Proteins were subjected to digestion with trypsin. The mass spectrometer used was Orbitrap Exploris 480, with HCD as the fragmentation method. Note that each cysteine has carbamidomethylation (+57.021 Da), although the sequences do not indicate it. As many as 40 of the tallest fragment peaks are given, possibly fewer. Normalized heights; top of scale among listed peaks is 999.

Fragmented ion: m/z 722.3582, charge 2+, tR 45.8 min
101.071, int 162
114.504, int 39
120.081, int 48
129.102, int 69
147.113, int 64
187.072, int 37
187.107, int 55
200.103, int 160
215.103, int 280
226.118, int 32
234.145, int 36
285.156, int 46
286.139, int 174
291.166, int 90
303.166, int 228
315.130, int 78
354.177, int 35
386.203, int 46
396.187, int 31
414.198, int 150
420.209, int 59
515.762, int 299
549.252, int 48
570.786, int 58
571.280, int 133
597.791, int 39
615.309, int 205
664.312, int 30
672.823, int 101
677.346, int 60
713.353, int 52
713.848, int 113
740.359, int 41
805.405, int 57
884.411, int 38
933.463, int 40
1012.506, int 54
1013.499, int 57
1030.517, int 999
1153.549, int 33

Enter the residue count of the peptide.
Residue count: 13.

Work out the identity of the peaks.
147.11 (y1), 234.15 (y2), 291.17 (y3), 420.21 (y4), 549.25 (y5), 677.35 (y6), 805.41 (y7), 933.46 (y8), 1030.52 (y9), 515.76 (y9^2), 615.31 (y11^2), 672.82 (y12^2), 215.10 (b2), 286.14 (b3), 414.20 (b4), 1153.55 (b10), 129.10 (y1-H2O), 1012.51 (y9-H2O), 1013.50 (y9-NH3), 570.79 (y10-H2O^2), 571.28 (y10-NH3^2), 664.31 (y12-NH3^2), 396.19 (b4-H2O), 187.11 (a2), 386.20 (a4), 713.35 (precursor-H2O^2), 713.85 (precursor-NH3^2), 187.07 (DA internal), 200.10 (AQ internal), 226.12 (QP internal), 315.13 (DAQ internal), 354.18 (QPQ internal), 740.36 (PQQKEE internal), 101.07 (imm(Q))

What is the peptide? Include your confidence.
VDAQPQQKEEGSK, probability 99%

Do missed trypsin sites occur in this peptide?
missed=1; after K8.